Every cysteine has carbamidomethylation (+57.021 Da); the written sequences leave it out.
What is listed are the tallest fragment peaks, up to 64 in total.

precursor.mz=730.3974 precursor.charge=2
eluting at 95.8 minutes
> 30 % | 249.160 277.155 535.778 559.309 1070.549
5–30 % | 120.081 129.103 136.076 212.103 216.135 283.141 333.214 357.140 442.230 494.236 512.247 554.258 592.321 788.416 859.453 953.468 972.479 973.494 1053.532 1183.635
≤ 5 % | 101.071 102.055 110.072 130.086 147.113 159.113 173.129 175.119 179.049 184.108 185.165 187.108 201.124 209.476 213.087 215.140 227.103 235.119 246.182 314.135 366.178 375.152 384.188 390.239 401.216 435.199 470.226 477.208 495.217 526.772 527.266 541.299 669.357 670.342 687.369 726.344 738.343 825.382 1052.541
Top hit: YLIPNATQPESKV
Confidence: secure
Calculated mass: 1458.7718 Da
Mass error: +5.8 ppm
Intensity explained: 81%
Neutral mass: 1458.780 Da
Order not fixed by the main ion series: Y1-L2, P9-E10, K12-V13
Interpreted peaks: [(101.071, "imm(Q)"), (102.055, "imm(E)"), (136.076, "imm(Y)"), (184.108, "internal PN-CO"), (212.103, "internal PN"), (216.135, "internal SK"), (227.103, "internal PE"), (246.182, "y2"), (249.160, "a2"), (277.155, "b2"), (283.141, "internal PNA"), (314.135, "internal PES"), (333.214, "y3"), (384.188, "internal PNAT"), (390.239, "b3"), (442.230, "internal PESK"), (512.247, "internal PNATQ"), (526.772, "y10-H2O²⁺"), (527.266, "y10-NH3²⁺"), (535.778, "y10²⁺"), (541.299, "y5-H2O"), (559.309, "y5"), (592.321, "y11²⁺"), (669.357, "y6-H2O"), (670.342, "y6-NH3"), (687.369, "y6"), (788.416, "y7"), (859.453, "y8"), (973.494, "y9"), (1052.541, "y10-H2O"), (1053.532, "y10-NH3"), (1070.549, "y10"), (1183.635, "y11")]

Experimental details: Species sampled: Homo sapiens. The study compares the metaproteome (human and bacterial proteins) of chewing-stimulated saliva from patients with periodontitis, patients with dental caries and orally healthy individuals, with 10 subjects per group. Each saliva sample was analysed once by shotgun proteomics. Experimental condition: material: stimulated saliva; extract: LysC and trypsin digest; method: nano-LC C18 reversed phase, Q Exactive HF, top12 DDA HCD. Fragmentation technique: HCD.